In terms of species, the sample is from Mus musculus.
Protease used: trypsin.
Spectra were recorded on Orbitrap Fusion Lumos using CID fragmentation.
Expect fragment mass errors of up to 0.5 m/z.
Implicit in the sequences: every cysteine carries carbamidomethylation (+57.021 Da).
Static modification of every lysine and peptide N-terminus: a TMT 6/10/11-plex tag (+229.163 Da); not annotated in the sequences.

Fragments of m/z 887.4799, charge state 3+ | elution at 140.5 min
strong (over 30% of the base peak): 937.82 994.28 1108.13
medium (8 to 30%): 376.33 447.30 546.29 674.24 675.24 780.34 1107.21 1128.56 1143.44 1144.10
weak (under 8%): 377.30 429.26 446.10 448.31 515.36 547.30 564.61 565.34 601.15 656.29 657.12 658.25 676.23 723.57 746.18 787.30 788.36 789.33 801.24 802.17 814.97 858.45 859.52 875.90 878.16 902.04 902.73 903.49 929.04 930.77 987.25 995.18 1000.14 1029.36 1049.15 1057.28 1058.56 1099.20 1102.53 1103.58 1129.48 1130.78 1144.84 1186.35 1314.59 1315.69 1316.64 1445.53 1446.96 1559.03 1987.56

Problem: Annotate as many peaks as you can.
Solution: y1 376.33, y2 447.30, y3 546.29, y5 787.30, y6 858.45, y8 1102.53, y15²⁺ 930.77, b4 601.15, b6 801.24, b8 1029.36, b9 1128.56, b11 1314.59, b12 1445.53, b12²⁺ 723.57, b13²⁺ 780.34, b15²⁺ 902.04, b16²⁺ 937.82, b17²⁺ 994.28, b19²⁺ 1107.21, b20²⁺ 1143.44, y4 or y10²⁺ 674.24, y1 13C 377.30, y2 13C 448.31, y3 13C 547.30, y8 13C 1103.58, b9 13C 1129.48

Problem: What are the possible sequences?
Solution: NEGATVEVVGEMLDEAIQVAK - 0.99

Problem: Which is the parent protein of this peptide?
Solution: L-serine dehydratase/L-threonine deaminase (Sds, Q8VBT2), residues 101 to 121.

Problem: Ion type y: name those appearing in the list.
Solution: y1, y2, y3, y5, y6, y8 and y15.

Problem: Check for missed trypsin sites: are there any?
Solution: None present.

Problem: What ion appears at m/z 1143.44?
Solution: Peak m/z 1143.44 -> b20²⁺: the first 20 residues (NEGATVEVVGEMLDEAIQVA), charge 2+.